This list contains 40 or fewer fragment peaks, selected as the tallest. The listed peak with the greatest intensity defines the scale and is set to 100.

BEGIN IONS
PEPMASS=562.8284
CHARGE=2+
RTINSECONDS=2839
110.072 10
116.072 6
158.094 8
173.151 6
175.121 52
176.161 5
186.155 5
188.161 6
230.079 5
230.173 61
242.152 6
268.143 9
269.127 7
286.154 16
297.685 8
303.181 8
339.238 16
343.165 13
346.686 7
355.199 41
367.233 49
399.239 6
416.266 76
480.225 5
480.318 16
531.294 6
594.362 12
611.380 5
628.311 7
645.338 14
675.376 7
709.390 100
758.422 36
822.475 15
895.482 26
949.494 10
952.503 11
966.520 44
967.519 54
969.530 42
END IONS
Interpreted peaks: 175.12 y1 +R, 303.18 y2 +Q, 416.27 y3 +I, 531.29 y4 +D, 645.34 y5 +N, 758.42 y6 +I, 367.23 b1 +[TMT6plex]-H, 480.32 b2 +I, 594.36 b3 +N, 709.39 b4 +D, 355.20 b4++, 822.48 b5 +I, 158.09 y1-NH3, 286.15 y2-NH3, 399.24 y3-NH3, 628.31 y5-NH3, 346.69 b4-NH3++, 339.24 a1, 230.08 ND internal, 242.15 IQ internal, 343.17 IND internal, 110.07 imm H, 230.17 tag ion
Call: [TMT6plex]-HINDIQR
Confidence: confident, 99%
Competing matches: none
Modifications: a TMT 6/10/11-plex tag on the N-terminus
Matched intensity: 69%
Cleavages seen: 6 of 6
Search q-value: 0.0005
Protein: Adenine deaminase (ade, B8FPU4)
Measured neutral mass: 1123.642 Da
Residues the ladder does not order: none

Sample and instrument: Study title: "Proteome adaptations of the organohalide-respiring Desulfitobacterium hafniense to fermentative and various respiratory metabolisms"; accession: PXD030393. Sampled organism(s): Desulfitobacterium hafniense DCB-2. Sample details: strain: DCB-2; material: cells; extract: OFF-Gel peptide fraction; fraction: 09. Proteolysis: trypsin. Precursors were fragmented using HCD; instrument: Orbitrap Fusion Lumos.